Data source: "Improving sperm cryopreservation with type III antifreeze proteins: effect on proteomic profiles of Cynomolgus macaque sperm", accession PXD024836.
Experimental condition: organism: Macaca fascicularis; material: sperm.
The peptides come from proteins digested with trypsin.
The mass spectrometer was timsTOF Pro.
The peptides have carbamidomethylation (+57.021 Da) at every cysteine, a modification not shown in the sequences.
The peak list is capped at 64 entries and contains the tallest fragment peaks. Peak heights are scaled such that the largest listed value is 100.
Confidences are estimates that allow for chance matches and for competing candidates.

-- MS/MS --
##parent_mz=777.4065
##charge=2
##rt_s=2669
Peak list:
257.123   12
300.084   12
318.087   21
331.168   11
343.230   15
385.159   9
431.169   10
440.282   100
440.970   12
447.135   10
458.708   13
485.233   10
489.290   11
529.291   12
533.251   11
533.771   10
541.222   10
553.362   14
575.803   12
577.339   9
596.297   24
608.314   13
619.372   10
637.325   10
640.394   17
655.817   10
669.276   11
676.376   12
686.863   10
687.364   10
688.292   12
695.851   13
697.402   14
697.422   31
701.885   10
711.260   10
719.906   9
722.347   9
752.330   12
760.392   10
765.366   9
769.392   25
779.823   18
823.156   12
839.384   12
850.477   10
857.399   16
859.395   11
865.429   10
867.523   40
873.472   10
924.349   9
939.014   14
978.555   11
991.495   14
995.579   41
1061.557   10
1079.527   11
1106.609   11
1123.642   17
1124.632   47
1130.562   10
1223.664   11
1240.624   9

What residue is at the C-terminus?
Lysine, written K.

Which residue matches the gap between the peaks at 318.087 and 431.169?
The distance between the peaks is 113.082, which fits the residue mass of leucine or isoleucine (L/I), 113.084.

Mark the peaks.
[(440.282, "y_4"), (995.579, "y_10"), (867.523, "y_9"), (697.422, "y_7"), (318.087, "b_3"), (1123.642, "y_12"), (640.394, "y_6"), (857.399, "b_9"), (343.230, "y_3"), (553.362, "y_5"), (676.376, "y_14^2"), (300.084, "b_3-H2O"), (257.123, "int(GAQ)"), (839.384, "b_9-H2O"), (669.276, "b_7-H2O"), (978.555, "y_10-NH3"), (489.290, "y_10-H2O^2"), (1106.609, "y_12-NH3"), (431.169, "b_4"), (541.222, "b_6-H2O"), (719.906, "y_15^2")]

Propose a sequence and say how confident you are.
DSDLGAQGLGSLPPVK
Estimated probability: 99%